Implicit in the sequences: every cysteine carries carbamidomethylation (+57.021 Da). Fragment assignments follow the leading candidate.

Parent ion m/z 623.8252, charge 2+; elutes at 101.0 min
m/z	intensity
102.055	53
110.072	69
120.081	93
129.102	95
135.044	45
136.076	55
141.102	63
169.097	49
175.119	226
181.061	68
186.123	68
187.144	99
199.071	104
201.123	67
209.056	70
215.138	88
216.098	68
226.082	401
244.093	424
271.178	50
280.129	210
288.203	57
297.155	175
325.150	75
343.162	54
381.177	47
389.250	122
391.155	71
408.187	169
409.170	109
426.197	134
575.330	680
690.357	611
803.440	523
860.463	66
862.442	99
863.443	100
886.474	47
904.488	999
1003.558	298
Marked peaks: 175.12 y1 +R | 288.20 y2 +L | 389.25 y3 +T | 575.33 y4 +W | 690.36 y5 +D | 803.44 y6 +L | 904.49 y7 +T | 1003.56 y8 +V | 244.09 b2 +EN | 343.16 b3 +V | 271.18 y2-NH3 | 886.47 y7-H2O | 226.08 b2-H2O | 325.15 b3-H2O | 426.20 b4-H2O | 102.06 a1 | 216.10 a2 | 187.14 internal-TL-CO | 201.12 internal-VT | 215.14 internal-TL
Candidate: ENVTLDWTLR
Posterior probability: 0.99
Formula: C55H87N15O18
Calculated mass: 1245.6354 Da
Error: +0.4 ppm
Intensity explained: 74%
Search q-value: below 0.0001
Source protein: Type I restriction enzyme endonuclease subunit (hsdR, A0AAI8QI75)
Protein's organism: Helicobacter cinaedi
Observed mass: 1245.636 Da
Order taken from the database: E1-N2

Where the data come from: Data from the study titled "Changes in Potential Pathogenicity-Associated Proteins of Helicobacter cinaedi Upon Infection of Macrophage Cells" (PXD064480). The sample comes from Helicobacter cinaedi CCUG 18818 = ATCC BAA-847. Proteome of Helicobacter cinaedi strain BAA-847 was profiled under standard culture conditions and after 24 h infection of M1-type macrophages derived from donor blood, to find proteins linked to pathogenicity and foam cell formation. Sample details: strain: ATCC BAA-847. The peptides come from proteins digested with trypsin. Tandem mass spectra were obtained on Q Exactive HF.